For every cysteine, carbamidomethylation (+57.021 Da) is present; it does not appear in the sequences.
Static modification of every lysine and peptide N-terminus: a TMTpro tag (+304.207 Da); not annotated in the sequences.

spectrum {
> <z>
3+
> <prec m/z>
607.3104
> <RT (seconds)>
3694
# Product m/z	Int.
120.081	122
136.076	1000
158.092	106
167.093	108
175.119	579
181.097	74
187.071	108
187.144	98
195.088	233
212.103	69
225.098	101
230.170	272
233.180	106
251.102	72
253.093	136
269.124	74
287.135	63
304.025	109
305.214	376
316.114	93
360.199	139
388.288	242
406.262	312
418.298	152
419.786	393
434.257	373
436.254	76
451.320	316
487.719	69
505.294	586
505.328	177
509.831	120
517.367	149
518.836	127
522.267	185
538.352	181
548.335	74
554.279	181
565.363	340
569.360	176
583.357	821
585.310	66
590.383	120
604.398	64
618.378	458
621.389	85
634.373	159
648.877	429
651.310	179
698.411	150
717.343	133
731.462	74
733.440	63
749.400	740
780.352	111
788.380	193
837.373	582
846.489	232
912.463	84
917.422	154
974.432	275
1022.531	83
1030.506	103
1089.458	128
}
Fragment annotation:
175.12	y1 +R
522.27	y4 +FAE
651.31	y5 +E
780.35	y6 +E
837.37	y7 +G
974.43	y8 +H
487.72	y8^2
1089.46	y9 +D
434.26	b1 +E
505.29	b2 +A
618.38	b3 +L
731.46	b4 +I
846.49	b5 +D
585.31	b8^2 +HGE
158.09	y1-NH3
287.14	y2-NH3
406.26	a1
590.38	a3
316.11	int(GEE)
120.08	F immonium
305.21	cleaved tag
Best match: EALIDHGEEFAER (99%)
Modifications: only the fixed ones
Molecular formula: C73[13C]7H123N19[15N]2O27
Theoretical neutral mass: 1818.9073 Da
Precursor error: +1.1 ppm
Cleavages seen: 10 of 12

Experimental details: The sample originates from Rattus norvegicus. Tissue lysed in RIPA buffer with inhibitors; SP3 digestion with trypsin; TMTpro 16-plex labelling; two fractions; nano-LC (UltiMate 3000, NanoMate ESI) on Q Exactive HF, top-15 data-dependent acquisition. Conditions of this sample: strain: Wistar (RjHan:WI), male; material: liver; fraction: 2. The enzyme used for digestion was trypsin. The peptide ions were fragmented by HCD; the mass spectrometer was Q Exactive HF.